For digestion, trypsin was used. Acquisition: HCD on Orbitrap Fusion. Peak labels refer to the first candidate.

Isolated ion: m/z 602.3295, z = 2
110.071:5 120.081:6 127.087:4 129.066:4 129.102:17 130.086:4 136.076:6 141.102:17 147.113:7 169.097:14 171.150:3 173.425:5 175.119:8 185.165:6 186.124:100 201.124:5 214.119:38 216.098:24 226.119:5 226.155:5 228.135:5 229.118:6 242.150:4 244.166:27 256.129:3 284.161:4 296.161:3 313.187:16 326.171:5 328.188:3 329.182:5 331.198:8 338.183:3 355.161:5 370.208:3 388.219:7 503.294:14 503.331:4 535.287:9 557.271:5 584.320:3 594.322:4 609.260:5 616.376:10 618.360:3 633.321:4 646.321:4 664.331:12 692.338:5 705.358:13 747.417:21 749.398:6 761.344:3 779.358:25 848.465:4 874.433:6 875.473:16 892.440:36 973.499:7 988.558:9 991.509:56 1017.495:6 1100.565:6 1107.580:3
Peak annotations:
ion	m/z
y1 +R	175.119
y5	503.294
y6 +I	616.376
y7 +M	747.417
y8 +Q	875.473
y9 +I	988.558
b2 +TN	216.098
b3 +I	329.182
Suggested sequence: TNIQMIGALSR [0.99]
Modifications: none
Chemical formula: C50H90N16O16S
Precursor neutral mass: 1202.644 Da
Stretches of unproven order: T1-N2, G7-S10
Further peaks fit a co-eluting peptide: NVVLDEFGSPK (2+, m/z 602.82): y1 147.113, b2 214.119, y2 244.166, b3 313.187, y3 331.198, y4 388.219, y5 535.287, y6 664.331, y7 779.358, b8 874.433, y8 892.440, y9 991.509